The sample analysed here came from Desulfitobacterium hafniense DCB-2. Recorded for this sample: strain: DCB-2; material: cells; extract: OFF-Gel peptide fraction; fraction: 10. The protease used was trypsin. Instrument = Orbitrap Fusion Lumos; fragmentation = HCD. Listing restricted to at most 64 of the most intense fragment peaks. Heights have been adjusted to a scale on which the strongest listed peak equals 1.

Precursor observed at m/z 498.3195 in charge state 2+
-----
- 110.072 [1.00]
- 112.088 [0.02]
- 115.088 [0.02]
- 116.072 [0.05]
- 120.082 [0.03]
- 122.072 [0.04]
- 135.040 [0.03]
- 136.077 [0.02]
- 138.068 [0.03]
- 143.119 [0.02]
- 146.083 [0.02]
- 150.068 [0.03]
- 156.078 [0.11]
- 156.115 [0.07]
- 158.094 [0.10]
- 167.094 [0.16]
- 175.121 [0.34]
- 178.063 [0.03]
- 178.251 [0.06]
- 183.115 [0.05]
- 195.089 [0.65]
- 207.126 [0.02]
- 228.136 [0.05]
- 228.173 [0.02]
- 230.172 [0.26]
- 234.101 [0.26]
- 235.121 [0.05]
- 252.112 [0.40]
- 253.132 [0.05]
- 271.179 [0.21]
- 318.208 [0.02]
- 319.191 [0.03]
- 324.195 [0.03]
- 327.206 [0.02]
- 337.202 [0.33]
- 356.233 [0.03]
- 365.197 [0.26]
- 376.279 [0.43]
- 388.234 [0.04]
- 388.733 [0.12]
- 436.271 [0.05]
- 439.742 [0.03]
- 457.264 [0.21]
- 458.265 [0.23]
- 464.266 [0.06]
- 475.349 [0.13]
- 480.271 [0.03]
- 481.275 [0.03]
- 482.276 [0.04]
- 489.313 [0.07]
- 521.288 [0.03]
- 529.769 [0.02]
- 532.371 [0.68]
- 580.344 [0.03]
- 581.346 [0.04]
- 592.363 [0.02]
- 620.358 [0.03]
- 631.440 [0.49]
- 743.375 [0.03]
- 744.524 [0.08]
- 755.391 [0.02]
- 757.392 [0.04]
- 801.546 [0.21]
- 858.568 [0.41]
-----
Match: HGGIVGVK[TMT6plex]
Confidence: 99%
PTMs: a TMT 6/10/11-plex tag on K8
Calculated mass: 994.6127 Da
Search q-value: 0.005
Protein match: Sulfite reductase, dissimilatory-type alpha subunit (Dhaf_0252, B8G0Q1)
Taxon: Desulfitobacterium hafniense
Order not fixed by the main ion series: none
Assigned peaks: immonium H at 110.07, a2 at 167.09, b2 at 195.09, GGI internal at 228.14, cleaved tag at 230.17, b3-H2O at 234.10, b3 at 252.11, GGIV internal at 327.21, a4 at 337.20, b4 at 365.20, y1 at 376.28, a5 at 436.27, b5 at 464.27, y2 at 475.35, prec-H2O++ at 489.31, b6 at 521.29, y3 at 532.37, a7 at 592.36, b7 at 620.36, y4 at 631.44, y5 at 744.52, y6 at 801.55, y7 at 858.57